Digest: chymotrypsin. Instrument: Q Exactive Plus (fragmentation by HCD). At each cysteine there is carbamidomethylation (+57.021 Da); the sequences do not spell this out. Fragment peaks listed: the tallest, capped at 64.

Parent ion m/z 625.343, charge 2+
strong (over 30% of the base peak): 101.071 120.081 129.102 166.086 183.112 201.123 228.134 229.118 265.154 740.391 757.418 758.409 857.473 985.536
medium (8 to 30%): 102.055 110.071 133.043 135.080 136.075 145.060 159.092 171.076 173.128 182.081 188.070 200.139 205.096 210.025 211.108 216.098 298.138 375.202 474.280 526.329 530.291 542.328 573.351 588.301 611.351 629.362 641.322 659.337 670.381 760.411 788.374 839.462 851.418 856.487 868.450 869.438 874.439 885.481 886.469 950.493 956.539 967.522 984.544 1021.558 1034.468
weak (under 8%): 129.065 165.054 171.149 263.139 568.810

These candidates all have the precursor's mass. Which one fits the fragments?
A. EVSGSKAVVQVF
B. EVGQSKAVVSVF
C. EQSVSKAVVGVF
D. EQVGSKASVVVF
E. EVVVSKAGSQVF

EVSGSKAVVQVF, listed as A. b and y ions that find a matching peak: 9 for A, 5 for B, 4 for C, 4 for D and 6 for E.

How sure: 0.99
Fragment ions: 101.071: imm Q, 102.055: a1, 120.081: imm F, 145.060: int. SG, 166.086: y1, 200.139: int. KA, 201.123: a2, 211.108: b2-H2O, 228.134: int. VQ, 229.118: b2, 265.154: y2, 298.138: b3-H2O, 375.202: y3-H2O, 588.301: b6, 641.322: b7-H2O, 659.337: b7, 740.391: b8-H2O, 758.409: b8, 839.462: b9-H2O, 857.473: b9, 967.522: b10-H2O, 985.536: b10, 1021.558: y10